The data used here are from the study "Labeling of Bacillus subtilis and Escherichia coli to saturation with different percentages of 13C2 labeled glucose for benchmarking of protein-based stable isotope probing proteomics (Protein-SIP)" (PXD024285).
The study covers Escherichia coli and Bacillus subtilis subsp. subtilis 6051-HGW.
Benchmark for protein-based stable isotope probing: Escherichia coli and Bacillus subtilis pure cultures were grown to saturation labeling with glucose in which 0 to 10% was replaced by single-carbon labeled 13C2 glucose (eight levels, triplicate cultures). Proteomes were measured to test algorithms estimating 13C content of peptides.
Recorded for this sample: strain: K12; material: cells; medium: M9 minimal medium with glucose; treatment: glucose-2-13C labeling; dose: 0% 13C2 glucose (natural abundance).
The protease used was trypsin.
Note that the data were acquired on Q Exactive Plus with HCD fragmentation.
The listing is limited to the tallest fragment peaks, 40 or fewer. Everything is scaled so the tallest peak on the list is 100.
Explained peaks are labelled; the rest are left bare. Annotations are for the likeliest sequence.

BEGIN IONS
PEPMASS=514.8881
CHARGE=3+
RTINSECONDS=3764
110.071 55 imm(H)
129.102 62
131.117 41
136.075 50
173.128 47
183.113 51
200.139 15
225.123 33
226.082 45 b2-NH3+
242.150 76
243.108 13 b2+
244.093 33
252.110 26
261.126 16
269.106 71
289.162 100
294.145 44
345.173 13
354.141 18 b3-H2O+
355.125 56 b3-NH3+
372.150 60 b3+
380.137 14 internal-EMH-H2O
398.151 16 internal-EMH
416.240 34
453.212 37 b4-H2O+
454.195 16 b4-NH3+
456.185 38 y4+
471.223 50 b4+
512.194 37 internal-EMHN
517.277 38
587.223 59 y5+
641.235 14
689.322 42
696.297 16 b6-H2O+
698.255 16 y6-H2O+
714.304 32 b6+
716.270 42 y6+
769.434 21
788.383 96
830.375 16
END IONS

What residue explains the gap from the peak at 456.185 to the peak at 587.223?
Subtraction gives 131.038, which matches the residue mass of methionine (M) (131.040).

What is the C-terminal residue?
G, glycine.

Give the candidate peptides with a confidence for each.
QNEVENLEMHNEG
Confidence: secure

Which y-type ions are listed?
y4, y5 and y6.

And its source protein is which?
Amidophosphoribosyltransferase (purF, P0AG16, Escherichia coli), residues 493 to 505.